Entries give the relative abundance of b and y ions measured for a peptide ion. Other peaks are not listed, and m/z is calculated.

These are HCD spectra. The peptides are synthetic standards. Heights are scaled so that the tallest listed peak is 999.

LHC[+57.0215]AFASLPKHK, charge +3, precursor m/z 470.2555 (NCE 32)
> 147.113:120 (y1)
> 251.150:629 (b2)
> 255.163:230 (y4(2+))
> 284.172:579 (y2)
> 311.705:20 (y5(2+))
> 350.665:10 (b6(2+))
> 355.221:20 (y6(2+))
> 390.740:10 (y7(2+))
> 394.181:20 (b7(2+))
> 411.181:220 (b3)
> 412.267:90 (y3)
> 482.218:280 (b4)
> 509.319:999 (y4)
> 579.808:100 (y10(2+))
> 622.404:90 (y5)
> 629.286:250 (b5)
> 648.338:50 (y11(2+))
> 700.324:200 (b6)
> 709.436:230 (y6)
> 780.473:190 (y7)
> 787.356:230 (b7)
> 927.541:120 (y8)
> 998.578:40 (y9)

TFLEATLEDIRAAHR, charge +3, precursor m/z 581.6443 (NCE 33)
> 175.119:130 (y1)
> 249.123:300 (b2)
> 362.222:240 (y6(2+))
> 419.736:30 (y7(2+))
> 454.252:20 (y4)
> 484.257:30 (y8(2+))
> 491.250:10 (b4)
> 540.799:50 (y9(2+))
> 591.323:170 (y10(2+))
> 626.841:470 (y11(2+))
> 691.363:639 (y12(2+))
> 723.437:30 (y6)
> 747.905:999 (y13(2+))
> 821.439:50 (y14(2+))

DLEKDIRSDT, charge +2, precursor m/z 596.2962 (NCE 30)
> 120.066:70 (y1)
> 229.118:889 (b2)
> 358.161:140 (b3)
> 417.719:390 (y7(2+))
> 435.738:100 (b7(2+))
> 478.226:230 (y4)
> 479.254:110 (b8(2+))
> 482.241:619 (y8(2+))
> 486.256:80 (b4)
> 536.767:779 (b9(2+))
> 538.783:729 (y9(2+))
> 591.310:989 (y5)
> 601.283:460 (b5)
> 706.337:999 (y6)
> 834.432:769 (y7)
> 963.474:509 (y8)

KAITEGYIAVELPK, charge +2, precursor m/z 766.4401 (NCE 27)
> 147.113:50 (y1)
> 200.139:100 (b2)
> 244.166:999 (y2)
> 313.223:230 (b3)
> 357.250:200 (y3)
> 414.271:70 (b4)
> 474.263:50 (b9(2+))
> 486.292:110 (y4)
> 523.798:40 (b10(2+))
> 543.314:160 (b5)
> 585.361:60 (y5)
> 588.319:50 (b11(2+))
> 600.335:40 (b6)
> 656.398:130 (y6)
> 763.398:100 (b7)
> 769.482:100 (y7)
> 876.483:130 (b8)
> 932.545:60 (y8)
> 947.520:120 (b9)
> 989.567:290 (y9)
> 1046.588:110 (b10)
> 1118.609:170 (y10)
> 1175.631:240 (b11)
> 1219.657:360 (y11)
> 1288.715:360 (b12)
> 1332.741:170 (y12)
> 1403.778:140 (y13)

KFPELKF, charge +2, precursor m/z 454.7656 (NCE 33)
> 166.086:222 (y1)
> 276.171:296 (b2)
> 294.181:518 (y2)
> 317.184:148 (y5(2+))
> 407.265:333 (y3)
> 502.266:74 (b4)
> 536.308:74 (y4)
> 615.350:296 (b5)
> 633.361:999 (y5)
> 743.445:37 (b6)
> 780.429:222 (y6)

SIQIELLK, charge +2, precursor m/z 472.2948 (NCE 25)
> 147.113:70 (y1)
> 201.123:450 (b2)
> 260.197:70 (y2)
> 329.182:120 (b3)
> 372.237:160 (y6(2+))
> 373.281:70 (y3)
> 428.779:60 (y7(2+))
> 442.266:10 (b4)
> 502.324:100 (y4)
> 571.309:10 (b5)
> 615.408:290 (y5)
> 743.466:999 (y6)

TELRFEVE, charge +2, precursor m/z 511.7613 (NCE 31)
> 148.060:440 (y1)
> 231.098:290 (b2)
> 247.129:130 (y2)
> 388.701:110 (b6(2+))
> 500.283:70 (b4)
> 679.341:60 (y5)
> 776.394:999 (b6)
> 792.425:480 (y6)
> 875.462:310 (b7)
> 921.468:130 (y7)